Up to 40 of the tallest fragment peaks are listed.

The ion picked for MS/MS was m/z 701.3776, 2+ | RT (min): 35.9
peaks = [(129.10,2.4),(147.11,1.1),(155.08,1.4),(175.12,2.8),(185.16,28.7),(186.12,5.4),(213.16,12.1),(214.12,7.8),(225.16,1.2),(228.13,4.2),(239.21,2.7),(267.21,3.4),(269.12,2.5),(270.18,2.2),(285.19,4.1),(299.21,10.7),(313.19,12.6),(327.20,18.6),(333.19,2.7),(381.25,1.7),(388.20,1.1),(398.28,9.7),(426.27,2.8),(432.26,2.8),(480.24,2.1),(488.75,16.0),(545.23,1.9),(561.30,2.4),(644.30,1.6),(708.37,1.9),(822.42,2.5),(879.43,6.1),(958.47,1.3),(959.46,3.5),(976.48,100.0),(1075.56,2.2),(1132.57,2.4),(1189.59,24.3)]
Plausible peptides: {"VIGGVPGNFEVSAR": 0.99}
PTMs: none
Chemical formula: C62H100N18O19
Monoisotopic mass: 1400.7412 Da
Share of listed intensity explained: 89%
Cleavages seen: 11 of 13
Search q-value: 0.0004
Precursor neutral mass: 1400.741 Da
Specificity: one end was not made by the enzyme
Order not fixed by the main ion series: V1-I2, S12-A13
Peak labels: 976.48 = y9, 185.16 = a2, 1189.59 = y12, 327.20 = b4, 488.75 = y9++, 213.16 = b2, 299.21 = a4, 398.28 = a5, 214.12 = GGV internal, 879.43 = y8, 228.13 = IGG internal, 959.46 = y9-NH3, 426.27 = b5, 432.26 = y4, 175.12 = y1, 333.19 = y3, 822.42 = y7, 269.12 = PGN internal, 1132.57 = y11, 561.30 = y5, 270.18 = b3, 1075.56 = y10, 480.24 = y9-NH3++, 545.23 = PGNFE internal, 708.37 = y6, 644.30 = PGNFEV internal, 155.08 = PG internal, 958.47 = y9-H2O

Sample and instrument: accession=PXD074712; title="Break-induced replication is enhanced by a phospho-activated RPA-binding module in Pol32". Species in the dataset: Escherichia coli and Saccharomyces cerevisiae. Sample details: material: recombinant Trx-Pol32 RBM (aa 248-264) fusion protein expressed in E. coli; treatment: in vitro kinase reaction with TAP-tagged Rim11. Digestion was done with trypsin. Instrument: Orbitrap Exploris 480; fragmentation: HCD.